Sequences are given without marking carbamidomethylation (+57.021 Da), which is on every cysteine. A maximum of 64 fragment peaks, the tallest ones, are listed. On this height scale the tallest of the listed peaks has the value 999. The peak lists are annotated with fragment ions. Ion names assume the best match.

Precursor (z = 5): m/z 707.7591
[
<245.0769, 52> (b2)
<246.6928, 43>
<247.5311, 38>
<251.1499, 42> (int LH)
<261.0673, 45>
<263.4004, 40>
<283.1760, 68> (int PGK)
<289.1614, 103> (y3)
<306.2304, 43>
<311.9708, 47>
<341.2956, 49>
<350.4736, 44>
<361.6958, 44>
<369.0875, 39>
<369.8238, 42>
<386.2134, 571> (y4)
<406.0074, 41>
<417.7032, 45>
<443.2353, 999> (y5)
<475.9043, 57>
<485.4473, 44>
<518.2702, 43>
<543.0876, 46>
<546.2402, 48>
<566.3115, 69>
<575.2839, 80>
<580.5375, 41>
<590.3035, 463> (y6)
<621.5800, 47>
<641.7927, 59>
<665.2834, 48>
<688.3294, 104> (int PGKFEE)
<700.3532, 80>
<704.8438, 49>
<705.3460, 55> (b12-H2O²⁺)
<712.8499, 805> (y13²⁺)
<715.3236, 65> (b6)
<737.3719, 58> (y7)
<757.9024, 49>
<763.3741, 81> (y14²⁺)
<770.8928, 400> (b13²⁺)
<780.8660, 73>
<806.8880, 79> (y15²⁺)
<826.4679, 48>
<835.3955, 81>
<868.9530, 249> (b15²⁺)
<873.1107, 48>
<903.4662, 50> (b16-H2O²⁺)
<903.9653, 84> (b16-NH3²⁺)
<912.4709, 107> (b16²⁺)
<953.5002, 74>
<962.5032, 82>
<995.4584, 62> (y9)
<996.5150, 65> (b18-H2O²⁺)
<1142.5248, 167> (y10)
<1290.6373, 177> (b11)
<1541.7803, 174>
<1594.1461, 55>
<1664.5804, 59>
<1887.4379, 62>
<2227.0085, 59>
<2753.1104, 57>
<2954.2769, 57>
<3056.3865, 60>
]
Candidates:
1) DENDKLFLAMLHIPVSVSTPGKFEEFFGPGGR (0.99)
Mods: none; Formula: C162H244N40O47S; Calculated monoisotopic mass: 3533.7653 Da; Precursor mass error: -1.8 ppm; Intensity explained: 68%; Bond coverage: 16 of 31; Protein's organism: Glycine max; Order not fixed by the main ion series: D1-E2, N3-L6, F7-L11, H12-I13, P14-V15, P20-K22, G30-R32

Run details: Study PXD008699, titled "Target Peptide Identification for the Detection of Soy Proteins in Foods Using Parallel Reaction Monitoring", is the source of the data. Organism of origin: Glycine max. Soy ingredients extracted in 50 mM Tris-HCl pH 8.6 with 6 M urea, 20 mM DTT, 1% PVPP; in-solution trypsin digestion, C18 spin column cleanup; LC-MS/MS top 10 data-dependent acquisition on Q Exactive Plus Orbitrap. Proteolysis was carried out with trypsin. The experiment used HCD for fragmentation.